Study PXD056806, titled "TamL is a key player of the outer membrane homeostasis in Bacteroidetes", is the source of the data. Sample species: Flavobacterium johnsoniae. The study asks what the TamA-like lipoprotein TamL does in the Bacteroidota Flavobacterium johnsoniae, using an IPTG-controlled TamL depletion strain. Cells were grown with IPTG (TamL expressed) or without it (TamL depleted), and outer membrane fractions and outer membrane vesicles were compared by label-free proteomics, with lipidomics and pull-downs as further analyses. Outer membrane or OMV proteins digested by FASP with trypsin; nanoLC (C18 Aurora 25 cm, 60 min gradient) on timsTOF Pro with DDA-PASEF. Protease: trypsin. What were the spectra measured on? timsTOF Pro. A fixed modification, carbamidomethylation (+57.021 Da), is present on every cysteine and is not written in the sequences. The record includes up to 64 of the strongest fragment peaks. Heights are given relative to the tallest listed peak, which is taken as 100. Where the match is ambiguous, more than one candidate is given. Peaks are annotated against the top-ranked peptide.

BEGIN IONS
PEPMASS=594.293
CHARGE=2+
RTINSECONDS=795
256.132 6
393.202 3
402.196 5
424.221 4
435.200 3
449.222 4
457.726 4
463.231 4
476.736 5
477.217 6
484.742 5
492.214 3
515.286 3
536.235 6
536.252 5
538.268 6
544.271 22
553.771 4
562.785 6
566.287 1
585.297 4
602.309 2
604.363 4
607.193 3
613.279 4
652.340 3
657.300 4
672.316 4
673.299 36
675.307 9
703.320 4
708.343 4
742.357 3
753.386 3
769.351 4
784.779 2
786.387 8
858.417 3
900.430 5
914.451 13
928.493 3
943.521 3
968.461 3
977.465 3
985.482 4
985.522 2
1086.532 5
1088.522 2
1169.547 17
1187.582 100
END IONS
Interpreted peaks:
* 435.200 = y3
* 536.252 = y4
* 673.299 = y5
* 786.387 = y6
* 914.451 = y7
* 457.726 = y7^2
* 985.482 = y8
* 1086.532 = y9
* 402.196 = b4
* 515.286 = b5
* 652.340 = b6
* 753.386 = b7
* 769.351 = y6-NH3
* 449.222 = y7-NH3^2
* 968.461 = y8-NH3
* 256.132 = b3-H2O
* 585.297 = parent-H2O^2
* 1187.582 = parent
Putative IDs:
  TTAQIHTN(-nh3)YR (prob. 70%)
  something else (prob. 30%)
Neutral mass: 1186.571 Da